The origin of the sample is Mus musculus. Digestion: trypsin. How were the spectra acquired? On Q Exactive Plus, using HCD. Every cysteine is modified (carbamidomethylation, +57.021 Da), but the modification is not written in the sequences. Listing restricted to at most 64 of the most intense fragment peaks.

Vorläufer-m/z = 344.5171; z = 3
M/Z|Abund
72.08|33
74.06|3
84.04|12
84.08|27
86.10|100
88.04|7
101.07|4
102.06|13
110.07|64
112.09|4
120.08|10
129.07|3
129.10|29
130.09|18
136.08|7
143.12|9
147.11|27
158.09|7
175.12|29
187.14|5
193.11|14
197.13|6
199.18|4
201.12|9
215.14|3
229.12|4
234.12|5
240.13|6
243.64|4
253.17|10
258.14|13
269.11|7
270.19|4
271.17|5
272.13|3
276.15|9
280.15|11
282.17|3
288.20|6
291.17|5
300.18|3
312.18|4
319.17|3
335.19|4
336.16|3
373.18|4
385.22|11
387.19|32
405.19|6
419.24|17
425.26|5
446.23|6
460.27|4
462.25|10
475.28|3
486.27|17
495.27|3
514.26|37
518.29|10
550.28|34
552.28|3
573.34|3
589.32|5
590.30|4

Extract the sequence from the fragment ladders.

Charge 3+ and m/z 344.5171 put the neutral mass of the precursor at 1030.529 Da.

The y series is read from the C-terminus and starts from water plus a proton (19.018):
y1 147.11: +128.09 = K
y2 276.15: +129.04 = E
y3 405.19: +129.04 = E
Delta (MH+ - last y): 626.35 = a gap, not read here

Stepping through the b ions from the N-terminus, beginning from a proton (1.007):
b2 270.19: +269.18 = possibly L/I + R (order not shown)
b3 385.22: +115.03 = D
b4 514.26: +129.04 = E

b 514.26 plus y 405.19 differs from the neutral mass plus two protons by 113.09 = L/I

What the steps support is <269.18>DELEEK; they leave the rest open. L is written for L/I.

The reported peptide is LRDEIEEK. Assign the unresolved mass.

LR weighs 269.185, for the gap of 269.18.
The peptide's calculated mass is 1030.529 Da.

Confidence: 99%
Fragment matches: imm L/I at 86.10; b4 at 514.26; y3-H2O at 387.19; y1-H2O at 129.10; imm K-NH3 at 84.08; y1 at 147.11; y1-NH3 at 130.09; a4 at 486.27; imm E at 102.06; y2-H2O at 258.14; imm E-H2O at 84.04; b3 at 385.22; b2-NH3 at 253.17; y2 at 276.15; imm D at 88.04; y3 at 405.19; b2 at 270.19; imm R-NH3 at 112.09; y1(2+) at 74.06